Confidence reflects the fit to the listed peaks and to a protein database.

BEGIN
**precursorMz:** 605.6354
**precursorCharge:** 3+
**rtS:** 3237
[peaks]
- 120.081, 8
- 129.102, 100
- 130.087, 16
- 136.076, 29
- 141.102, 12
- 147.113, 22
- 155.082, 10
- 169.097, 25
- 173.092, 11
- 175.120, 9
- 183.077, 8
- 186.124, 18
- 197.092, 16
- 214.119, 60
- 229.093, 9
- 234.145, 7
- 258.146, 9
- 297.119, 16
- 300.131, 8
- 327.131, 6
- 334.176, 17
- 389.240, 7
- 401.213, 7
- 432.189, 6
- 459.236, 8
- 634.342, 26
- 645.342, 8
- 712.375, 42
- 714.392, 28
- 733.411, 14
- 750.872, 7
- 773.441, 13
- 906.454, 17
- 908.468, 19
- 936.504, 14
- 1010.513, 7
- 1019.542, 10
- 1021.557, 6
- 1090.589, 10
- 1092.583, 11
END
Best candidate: DAKPNDTHYALAELEK
Confidence: fairly high
Calculated monoisotopic mass: 1813.8846 Da; Mass error: -0.1 ppm; Backbone bonds with an ion: 5 of 15; Precursor neutral mass: 1813.884 Da
Fragment annotation:
- y1-18, 129.102
- y1-17, 130.087
- imm. Y, 136.076
- y1, 147.113
- y2-18, 258.146
- y3, 389.240
- y13(2+), 750.872
- y7, 773.441
- y8, 936.504

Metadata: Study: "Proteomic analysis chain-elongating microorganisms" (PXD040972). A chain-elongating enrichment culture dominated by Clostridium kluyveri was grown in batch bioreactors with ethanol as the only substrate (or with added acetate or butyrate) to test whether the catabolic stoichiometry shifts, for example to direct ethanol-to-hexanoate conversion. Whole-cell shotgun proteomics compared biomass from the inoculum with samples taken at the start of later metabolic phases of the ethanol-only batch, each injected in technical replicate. Sample conditions: organism: Clostridium kluyveri-dominated enrichment culture; material: cell pellet; medium: mineral medium. The digest was prepared with trypsin. Fragment spectra were generated by HCD and measured on Q Exactive.